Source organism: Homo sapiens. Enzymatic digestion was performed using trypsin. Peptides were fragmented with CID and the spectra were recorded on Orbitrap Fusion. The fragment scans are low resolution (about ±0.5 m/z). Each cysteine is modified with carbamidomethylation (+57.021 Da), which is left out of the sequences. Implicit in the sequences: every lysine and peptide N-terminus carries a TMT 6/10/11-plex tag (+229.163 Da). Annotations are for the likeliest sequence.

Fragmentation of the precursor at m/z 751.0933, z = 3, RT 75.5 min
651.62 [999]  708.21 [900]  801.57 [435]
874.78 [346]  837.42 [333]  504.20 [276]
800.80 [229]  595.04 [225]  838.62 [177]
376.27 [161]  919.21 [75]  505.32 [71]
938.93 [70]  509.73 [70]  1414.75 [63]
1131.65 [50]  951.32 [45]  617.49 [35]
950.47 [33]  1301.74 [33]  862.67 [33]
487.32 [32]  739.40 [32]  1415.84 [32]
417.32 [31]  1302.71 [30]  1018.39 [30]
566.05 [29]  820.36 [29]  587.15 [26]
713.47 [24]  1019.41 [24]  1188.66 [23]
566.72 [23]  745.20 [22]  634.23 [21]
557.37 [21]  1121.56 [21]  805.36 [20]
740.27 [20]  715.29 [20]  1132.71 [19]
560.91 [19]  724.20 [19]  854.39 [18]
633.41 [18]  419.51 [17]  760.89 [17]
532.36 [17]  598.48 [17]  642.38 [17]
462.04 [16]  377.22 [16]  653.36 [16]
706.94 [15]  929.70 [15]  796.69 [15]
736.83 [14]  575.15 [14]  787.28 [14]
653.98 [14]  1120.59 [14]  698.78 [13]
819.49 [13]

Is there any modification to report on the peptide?
Yes, it is modified: oxidation on M3.

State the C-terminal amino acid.
K, lysine.

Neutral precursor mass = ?
Result 2250.258 Da; calc: (m/z − 1.00728) × 3.

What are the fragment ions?
m/z 376.27: y1
m/z 377.22: y1 13C
m/z 487.32: y2-17
m/z 504.20: y2
m/z 505.32: y2 13C
m/z 509.73: b8^2
m/z 557.37: b9-18^2
m/z 595.04: b10^2
m/z 617.49: y8^2
m/z 651.62: b11^2 or y3
m/z 708.21: b12^2
m/z 745.20: prec-18^3
m/z 800.80: b13^2 or y13-17^2
m/z 805.36: b5
m/z 820.36: y4-17
m/z 837.42: y4
m/z 838.62: y4 13C
m/z 874.78: b14^2
m/z 950.47: y5
m/z 1018.39: b8
m/z 1019.41: b8 13C
m/z 1131.65: b9
m/z 1132.71: b9 13C
m/z 1188.66: b10
m/z 1301.74: b11
m/z 1302.71: b11 13C
m/z 1414.75: b12
m/z 1415.84: b12 13C

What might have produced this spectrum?
EEM(ox)GIGGVLGLLWFQK, firm

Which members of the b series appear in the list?
b5, b8, b9, b10, b11, b12 and b14.

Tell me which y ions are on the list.
y1, y2, y4, y5 and y8.